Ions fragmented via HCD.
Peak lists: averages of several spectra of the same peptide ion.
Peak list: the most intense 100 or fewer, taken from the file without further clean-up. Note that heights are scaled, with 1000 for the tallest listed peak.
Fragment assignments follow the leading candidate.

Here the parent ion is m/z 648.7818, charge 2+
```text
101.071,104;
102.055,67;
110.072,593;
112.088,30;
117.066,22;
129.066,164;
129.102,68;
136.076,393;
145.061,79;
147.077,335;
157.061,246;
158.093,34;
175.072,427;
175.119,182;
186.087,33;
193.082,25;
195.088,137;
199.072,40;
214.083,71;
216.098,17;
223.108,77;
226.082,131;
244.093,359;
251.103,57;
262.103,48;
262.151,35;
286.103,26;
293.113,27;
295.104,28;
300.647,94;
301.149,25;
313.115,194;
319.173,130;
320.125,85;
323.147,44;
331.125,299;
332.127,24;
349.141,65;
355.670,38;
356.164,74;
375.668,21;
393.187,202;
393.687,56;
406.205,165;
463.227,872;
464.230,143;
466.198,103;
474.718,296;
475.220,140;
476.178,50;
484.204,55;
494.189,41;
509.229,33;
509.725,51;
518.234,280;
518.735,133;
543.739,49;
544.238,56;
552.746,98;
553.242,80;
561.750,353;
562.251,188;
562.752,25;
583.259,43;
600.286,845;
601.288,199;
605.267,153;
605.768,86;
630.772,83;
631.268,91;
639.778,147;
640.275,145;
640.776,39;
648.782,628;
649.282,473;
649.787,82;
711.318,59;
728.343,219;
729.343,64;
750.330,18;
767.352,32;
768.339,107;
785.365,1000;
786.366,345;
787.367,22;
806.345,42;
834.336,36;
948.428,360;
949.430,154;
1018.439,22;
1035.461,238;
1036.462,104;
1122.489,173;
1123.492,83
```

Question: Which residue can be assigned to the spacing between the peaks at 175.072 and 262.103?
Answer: The gap is 87.031, which matches serine (S), residue mass 87.032.

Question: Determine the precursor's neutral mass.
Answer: Neutral mass: 1295.549 Da; formula: (m/z − 1.00728) × 2.

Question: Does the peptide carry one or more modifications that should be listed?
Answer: Nope.

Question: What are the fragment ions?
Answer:
y1 +R: 175.119
y2 +S: 262.151
y3 +G: 319.173
y4 +S: 406.205
y5 +G: 463.227
y6 +H: 600.286
y6++: 300.647
y7 +Q: 728.343
y8 +G: 785.365
y8++: 393.187
y9 +Y: 948.428
y9++: 474.718
y10 +S: 1035.461
y10++: 518.234
y11++ +S: 561.750
y12++ +S: 605.267
b2 +SS: 175.072
b3 +S: 262.103
b8: 834.336
y1-NH3: 158.093
y6-NH3: 583.259
y7-NH3: 711.318
y7-H2O++: 355.670
y7-NH3++: 356.164
y8-H2O: 767.352
y8-NH3: 768.339
y10-NH3: 1018.439
y10-H2O++: 509.229
y10-NH3++: 509.725
y11-H2O++: 552.746
b2-H2O: 157.061
b3-H2O: 244.093
b4-H2O: 331.125
b5-H2O: 494.189
a2: 147.077
a8: 806.345
precursor-H2O++: 639.778
precursor++: 648.782
internal-GS-CO: 117.066
internal-GS: 145.061
internal-GQ: 186.087
internal-HG: 195.088
internal-SY-CO: 223.108
internal-SY: 251.103
internal-GQH: 323.147
imm. Q: 101.071
imm. H: 110.072
imm. R-NH3: 112.088
imm. Y: 136.076
y6++ M+1: 301.149
b4-H2O M+1: 332.127
y8++ M+1: 393.687
y5 M+1: 464.230
y9++ M+1: 475.220
y10++ M+1: 518.735
y11-H2O++ M+1: 553.242
y11++ M+1: 562.251
y11++ M+2: 562.752
y6 M+1: 601.288
y12++ M+1: 605.768
precursor-H2O++ M+1: 640.275
precursor-H2O++ M+2: 640.776
precursor++ M+1: 649.282
precursor++ M+2: 649.787
y7 M+1: 729.343
y8 M+1: 786.366
y8 M+2: 787.367
y9 M+1: 949.430
y10 M+1: 1036.462

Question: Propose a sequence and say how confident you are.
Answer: SSSSYGQHGSGSR [0.99]